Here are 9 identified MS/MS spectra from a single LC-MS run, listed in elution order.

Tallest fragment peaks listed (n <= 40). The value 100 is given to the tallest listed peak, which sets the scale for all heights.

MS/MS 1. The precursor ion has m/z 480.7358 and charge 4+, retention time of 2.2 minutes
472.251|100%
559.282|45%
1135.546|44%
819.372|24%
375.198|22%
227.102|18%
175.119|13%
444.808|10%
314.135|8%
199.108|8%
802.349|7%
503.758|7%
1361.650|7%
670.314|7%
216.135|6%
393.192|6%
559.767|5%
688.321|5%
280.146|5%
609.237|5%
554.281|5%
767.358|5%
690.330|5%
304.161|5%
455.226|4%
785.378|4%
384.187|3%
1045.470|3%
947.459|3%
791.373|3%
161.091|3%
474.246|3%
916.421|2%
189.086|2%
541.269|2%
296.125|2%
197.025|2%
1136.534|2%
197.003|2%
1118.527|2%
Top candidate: TSKPIGHNNGEPESPAER (very high, 99%)
Molecular formula: C79H126N26O30 | Calculated monoisotopic mass: 1918.9133 Da | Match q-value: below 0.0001 | Source protein: Acid phosphatase-like protein (SMACR_00998, A0A8S8ZP76) | Protein's organism: Sordaria macrospora
Fragment ions: 161.091 a2; 175.119 y1; 189.086 b2; 199.108 b4-NH3^2; 216.135 int. SK; 227.102 int. EP; 280.146 y5^2; 296.125 int. PES-H2O; 304.161 y2; 314.135 int. PES; 375.198 y3; 384.187 y7-H2O^2; 393.192 y7^2; 455.226 y4-NH3; 472.251 y4; 503.758 b10^2; 541.269 y5-H2O; 559.282 y5; 559.767 b11-NH3^2; 670.314 y6-H2O; 688.321 y6; 785.378 y7; 1118.527 b11-NH3; 1135.546 b11; 1361.650 b13

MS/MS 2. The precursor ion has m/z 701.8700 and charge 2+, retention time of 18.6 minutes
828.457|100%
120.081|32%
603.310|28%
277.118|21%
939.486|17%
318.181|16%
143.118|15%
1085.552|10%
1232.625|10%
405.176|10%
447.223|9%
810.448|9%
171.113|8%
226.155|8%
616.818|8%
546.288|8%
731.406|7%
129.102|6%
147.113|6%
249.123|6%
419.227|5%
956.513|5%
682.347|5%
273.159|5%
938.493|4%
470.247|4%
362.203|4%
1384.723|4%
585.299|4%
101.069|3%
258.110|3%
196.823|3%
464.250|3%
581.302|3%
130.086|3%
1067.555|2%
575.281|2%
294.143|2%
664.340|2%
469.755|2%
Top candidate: GIFEQPKGPSGGTK (very high, 99%)
Molecular formula: C62H99N17O20 | Calculated monoisotopic mass: 1401.7252 Da | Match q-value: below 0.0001 | Source protein: Histone H1 (SMACR_05926, A0A8S8ZTV5) | Protein's organism: Sordaria macrospora
Fragment ions: 101.069 imm. Q; 120.081 imm. F; 129.102 y1-H2O; 130.086 y1-NH3; 143.118 a2; 147.113 y1; 171.113 b2; 226.155 int. PK; 249.123 int. FE-CO; 258.110 int. EQ; 277.118 int. FE; 318.181 b3; 362.203 y4; 405.176 int. FEQ; 419.227 a4; 447.223 b4; 469.755 y10-H2O^2; 470.247 y10-NH3^2; 546.288 y6; 575.281 b5; 585.299 y7-H2O; 603.310 y7; 616.818 y12^2; 731.406 y8; 810.448 y9-H2O; 828.457 y9; 939.486 y10-NH3; 956.513 y10; 1067.555 y11-H2O; 1085.552 y11; 1232.625 y12

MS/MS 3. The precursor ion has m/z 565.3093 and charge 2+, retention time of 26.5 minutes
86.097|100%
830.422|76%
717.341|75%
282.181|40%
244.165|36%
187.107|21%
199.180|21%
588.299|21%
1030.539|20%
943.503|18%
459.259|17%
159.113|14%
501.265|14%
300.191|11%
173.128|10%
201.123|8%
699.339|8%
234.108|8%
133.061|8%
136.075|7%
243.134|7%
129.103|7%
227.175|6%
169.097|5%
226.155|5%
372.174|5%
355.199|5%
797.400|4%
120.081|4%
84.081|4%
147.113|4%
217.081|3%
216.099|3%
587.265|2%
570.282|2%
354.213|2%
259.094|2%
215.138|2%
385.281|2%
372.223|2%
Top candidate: VSIIEESQPK (very high, 99%)
Molecular formula: C49H84N12O18 | Calculated monoisotopic mass: 1128.6027 Da | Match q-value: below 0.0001 | Source protein: Alpha-1,4 glucan phosphorylase (SMACR_09126, A0A8S8ZGG3) | Protein's organism: Sordaria macrospora
Fragment ions: 84.081 imm. K-NH3; 86.097 imm. L/I; 129.103 y1-H2O; 147.113 y1; 159.113 a2; 169.097 b2-H2O; 173.128 int. SI-CO; 187.107 b2; 199.180 int. II-CO; 201.123 int. SI; 215.138 int. IE-CO; 216.099 int. SQ; 217.081 int. ES; 226.155 y2-H2O; 227.175 int. II; 243.134 int. IE; 244.165 y2; 259.094 int. EE; 282.181 b3-H2O; 300.191 b3; 354.213 y3-H2O; 355.199 y3-NH3; 372.174 int. IEE; 372.223 y3; 459.259 y4; 570.282 y5-H2O; 588.299 y5; 717.341 y6; 830.422 y7; 943.503 y8; 1030.539 y9

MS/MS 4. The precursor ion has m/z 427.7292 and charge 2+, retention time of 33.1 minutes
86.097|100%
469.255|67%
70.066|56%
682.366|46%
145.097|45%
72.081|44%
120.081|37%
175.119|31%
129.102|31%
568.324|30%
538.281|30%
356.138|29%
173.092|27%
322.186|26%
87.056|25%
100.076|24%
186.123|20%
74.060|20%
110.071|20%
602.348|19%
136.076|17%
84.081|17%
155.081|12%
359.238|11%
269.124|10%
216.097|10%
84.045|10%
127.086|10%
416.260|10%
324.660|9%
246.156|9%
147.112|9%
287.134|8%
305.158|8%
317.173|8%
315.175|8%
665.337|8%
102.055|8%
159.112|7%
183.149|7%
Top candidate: ATNVFFR (very high, 99%)
Molecular formula: C40H59N11O10 | Calculated monoisotopic mass: 853.4446 Da | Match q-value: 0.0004 | Source protein: Rhamnogalacturonase A/B/Epimerase-like pectate lyase domain-containing protein (SMACR_09111, A0A8S8ZIC8) | Protein's organism: Sordaria macrospora
Fragment ions: 72.081 imm. V; 74.060 imm. T; 87.056 imm. N; 120.081 imm. F; 145.097 a2; 155.081 b2-H2O; 173.092 b2; 175.119 y1; 216.097 int. TN; 269.124 b3-H2O; 287.134 b3; 305.158 y2-NH3; 322.186 y2; 469.255 y3; 568.324 y4; 665.337 y5-NH3; 682.366 y5

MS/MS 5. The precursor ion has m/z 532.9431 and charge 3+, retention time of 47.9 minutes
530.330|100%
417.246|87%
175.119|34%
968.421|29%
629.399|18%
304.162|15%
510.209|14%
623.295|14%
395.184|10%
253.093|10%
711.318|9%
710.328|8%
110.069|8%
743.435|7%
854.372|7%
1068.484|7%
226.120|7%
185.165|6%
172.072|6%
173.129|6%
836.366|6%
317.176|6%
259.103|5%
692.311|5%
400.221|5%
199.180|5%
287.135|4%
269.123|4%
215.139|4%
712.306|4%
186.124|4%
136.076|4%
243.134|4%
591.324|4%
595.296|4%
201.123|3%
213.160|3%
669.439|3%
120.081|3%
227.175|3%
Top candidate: AWHDLSSGNVLLER (very high, 99%)
Molecular formula: C70H109N21O22 | Calculated monoisotopic mass: 1595.8056 Da | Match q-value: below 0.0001 | Source protein: Uncharacterized protein (SMACR_05001, A0A8S9A415) | Protein's organism: Sordaria macrospora
Fragment ions: 110.069 imm. H; 172.072 int. GN; 173.129 int. LS-CO; 175.119 y1; 185.165 int. VL-CO; 199.180 int. LL-CO; 201.123 int. LS; 213.160 int. VL; 215.139 int. LE-CO; 227.175 int. LL; 243.134 int. LE; 253.093 int. HD; 259.103 int. SGN; 287.135 y2-NH3; 304.162 y2; 395.184 b3; 400.221 y3-NH3; 417.246 y3; 510.209 b4; 530.330 y4; 595.296 a5; 623.295 b5; 629.399 y5; 692.311 b6-H2O; 710.328 b6; 743.435 y6; 836.366 b8-H2O; 854.372 b8; 968.421 b9

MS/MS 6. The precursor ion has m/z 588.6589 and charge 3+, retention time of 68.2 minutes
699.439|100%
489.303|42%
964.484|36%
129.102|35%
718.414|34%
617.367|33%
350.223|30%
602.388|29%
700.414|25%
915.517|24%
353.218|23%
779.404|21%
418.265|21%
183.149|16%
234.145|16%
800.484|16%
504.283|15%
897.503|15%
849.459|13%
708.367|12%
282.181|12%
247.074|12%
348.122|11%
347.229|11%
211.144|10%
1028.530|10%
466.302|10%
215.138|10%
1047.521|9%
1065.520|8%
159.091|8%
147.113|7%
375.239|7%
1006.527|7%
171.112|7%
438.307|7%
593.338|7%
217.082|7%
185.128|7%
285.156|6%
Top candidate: KFVEITMDTPLAALSK (very high, 99%)
Molecular formula: C80H134N18O24S | Calculated monoisotopic mass: 1762.9539 Da | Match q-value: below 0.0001 | Source protein: Cystathionine beta-synthase (SMACR_09602, A0A8S8ZJL7) | Protein's organism: Sordaria macrospora
Fragment ions: 129.102 y1-H2O; 147.113 y1; 183.149 int. PL-CO; 185.128 int. LA; 211.144 int. PL; 215.138 int. IT; 217.082 int. DT; 234.145 y2; 247.074 int. MD; 282.181 int. PLA; 347.229 y3; 348.122 int. TMD; 350.223 y7^2; 353.218 int. PLAA; 375.239 b3; 418.265 y4; 466.302 int. PLAAL; 489.303 y5; 504.283 b4; 602.388 y6; 617.367 b5; 699.439 y7; 718.414 b6; 800.484 y8; 849.459 b7; 897.503 y9-H2O; 915.517 y9; 964.484 b8; 1047.521 b9-H2O; 1065.520 b9

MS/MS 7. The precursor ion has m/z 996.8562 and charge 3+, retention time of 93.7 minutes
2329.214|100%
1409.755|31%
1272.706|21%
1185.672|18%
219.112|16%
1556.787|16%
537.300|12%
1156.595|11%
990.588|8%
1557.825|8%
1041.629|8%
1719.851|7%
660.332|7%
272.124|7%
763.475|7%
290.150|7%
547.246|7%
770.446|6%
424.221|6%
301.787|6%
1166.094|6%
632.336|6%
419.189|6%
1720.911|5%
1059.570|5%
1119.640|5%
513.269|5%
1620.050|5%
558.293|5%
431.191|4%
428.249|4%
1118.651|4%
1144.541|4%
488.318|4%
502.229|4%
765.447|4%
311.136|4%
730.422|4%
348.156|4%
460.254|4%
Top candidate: AFAEAGLPDGVIQYFHSGSPTIIETIVR (high, 90%)
Molecular formula: C137H210N34O41 | Calculated monoisotopic mass: 2987.5393 Da | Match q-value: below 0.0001 | Source protein: aldehyde dehydrogenase (NAD(+)) (SMACR_03754, A0A8S8ZIJ7) | Protein's organism: Sordaria macrospora
Fragment ions: 219.112 b2; 272.124 int. AEA; 290.150 b3; 311.136 int. YF; 348.156 int. FAE; 419.189 b4; 488.318 y4; 547.246 b6; 632.336 a7; 660.332 b7; 1041.629 y9; 1156.595 y21-NH3^2; 1185.672 y11; 1272.706 y12; 1409.755 y13; 2329.214 y21

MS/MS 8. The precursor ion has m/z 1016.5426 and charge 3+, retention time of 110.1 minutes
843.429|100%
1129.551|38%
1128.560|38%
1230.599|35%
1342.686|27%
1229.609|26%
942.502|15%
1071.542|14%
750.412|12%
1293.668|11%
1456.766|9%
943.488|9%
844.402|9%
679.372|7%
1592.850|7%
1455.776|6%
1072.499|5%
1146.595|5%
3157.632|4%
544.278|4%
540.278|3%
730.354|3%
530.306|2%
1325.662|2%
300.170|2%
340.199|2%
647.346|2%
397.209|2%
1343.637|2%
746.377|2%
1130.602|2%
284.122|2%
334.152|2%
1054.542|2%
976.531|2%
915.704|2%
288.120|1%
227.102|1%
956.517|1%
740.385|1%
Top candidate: APGGKEPLPEGLFWLLLTGEVPSEQQVR (very high, 99%)
Molecular formula: C140H219N35O41 | Calculated monoisotopic mass: 3046.6128 Da | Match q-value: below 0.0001 | Source protein: Citrate synthase (SMACR_02401, A0A8S8ZFM5) | Protein's organism: Sordaria macrospora
Fragment ions: 227.102 int. EP; 284.122 int. PEG; 288.120 int. TGE; 300.170 int. WL; 334.152 int. FW; 340.199 int. PGGK; 397.209 int. LPEG; 530.306 y4; 540.278 b6; 544.278 int. PEGLF; 647.346 b13^2; 730.354 int. PEGLFW; 740.385 b14^2; 746.377 y6; 750.412 b8; 843.429 y7; 942.502 y8; 1071.542 y9; 1128.560 y10; 1229.609 y11; 1293.668 b13; 1325.662 y12-NH3; 1342.686 y12; 1455.776 y13; 1592.850 b15

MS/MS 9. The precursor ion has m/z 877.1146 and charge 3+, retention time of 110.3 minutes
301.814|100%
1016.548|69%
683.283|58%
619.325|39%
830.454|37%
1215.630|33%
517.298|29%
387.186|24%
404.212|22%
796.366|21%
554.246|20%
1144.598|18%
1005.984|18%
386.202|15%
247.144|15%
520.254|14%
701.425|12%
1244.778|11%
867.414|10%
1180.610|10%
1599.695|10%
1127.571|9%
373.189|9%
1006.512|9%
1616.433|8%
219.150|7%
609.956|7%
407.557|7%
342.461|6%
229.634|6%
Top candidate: VFVC(cam)LPPTEEEIAQWEALIQEK (high, 90%)
Molecular formula: C120H185N27O37S | Calculated monoisotopic mass: 2628.3145 Da | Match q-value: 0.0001 | Source protein: N-acetyltransferase domain-containing protein (SMACR_02751, A0A8S8ZFQ5) | Protein's organism: Sordaria macrospora
Fragment ions: 219.150 a2; 247.144 b2; 373.189 int. VC(cam)L; 386.202 y3-H2O; 387.186 y3-NH3; 404.212 y3; 517.298 y4; 520.254 int. FVC(cam)L; 554.246 int. PPTEE; 619.325 b5; 683.283 int. PPTEEE; 701.425 y6; 830.454 y7; 1016.548 y8; 1127.571 y9-NH3; 1144.598 y9; 1215.630 y10

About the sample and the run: Organism(s): Sordaria macrospora. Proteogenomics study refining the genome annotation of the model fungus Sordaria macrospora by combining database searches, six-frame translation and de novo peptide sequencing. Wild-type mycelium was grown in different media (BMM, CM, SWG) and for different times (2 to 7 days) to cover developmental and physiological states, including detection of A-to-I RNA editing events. Sample conditions: strain: R19027 (wild type); genotype: wild type; genome: PRJNA391581; material: mycelium; time: 7 days; medium: BMM liquid medium; method: trypsin digestion, pH 8. The peptides result from digestion with trypsin.